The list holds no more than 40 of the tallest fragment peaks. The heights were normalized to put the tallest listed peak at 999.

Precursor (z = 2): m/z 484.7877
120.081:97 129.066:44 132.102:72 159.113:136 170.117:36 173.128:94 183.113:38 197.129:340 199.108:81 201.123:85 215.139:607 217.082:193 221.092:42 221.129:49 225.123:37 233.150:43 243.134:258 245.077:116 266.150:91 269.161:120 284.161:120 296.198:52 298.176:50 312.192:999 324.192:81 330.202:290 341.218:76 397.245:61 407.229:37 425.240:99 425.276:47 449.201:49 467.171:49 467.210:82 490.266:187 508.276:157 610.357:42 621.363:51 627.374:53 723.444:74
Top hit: SVPIEIPTI (prob. 0.99)
PTMs: none
Formula: C45H77N9O14
Theoretical neutral mass: 967.5590 Da
Precursor mass error: +1.9 ppm
Matched intensity: 65%
Protein: Large ribosomal subunit protein mL65 (MRPS30, Q9NP92)
Position in protein: 256-264
Organism: Homo sapiens
Measured neutral mass: 967.561 Da
Stretches of unproven order: S1-P3, E5-I6
Fragment assignments:
120.081 97 ?
129.066 44 ?
132.102 72 y_1
159.113 136 a_2
170.117 36 ?
173.128 94 ?
183.113 38 ?
197.129 340 VP internal
199.108 81 PT internal
201.123 85 ?
215.139 607 y_2-H2O
217.082 193 ?
221.092 42 ?
221.129 49 ?
225.123 37 IE-H2O internal
233.150 43 y_2
243.134 258 IE internal
245.077 116 ?
266.150 91 b_3-H2O
269.161 120 ?
284.161 120 b_3
296.198 52 ?
298.176 50 ?
312.192 999 y_3-H2O
324.192 81 ?
330.202 290 y_3
341.218 76 ?
397.245 61 b_4
407.229 37 ?
425.240 99 ?
425.276 47 y_4-H2O
449.201 49 ?
467.171 49 ?
467.210 82 ?
490.266 187 ?
508.276 157 b_5-H2O
610.357 42 ?
621.363 51 b_6-H2O
627.374 53 ?
723.444 74 ?

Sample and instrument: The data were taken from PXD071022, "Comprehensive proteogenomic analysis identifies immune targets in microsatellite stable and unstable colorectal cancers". Sample species: Homo sapiens. The sample: material: primary tumor tissue (large intestine); clinical group: colorectal adenocarcinoma; extract: HLA class I peptides (W6/32 immunoprecipitation). There was no protease digestion in this experiment. Analysis was carried out on Orbitrap Ascend.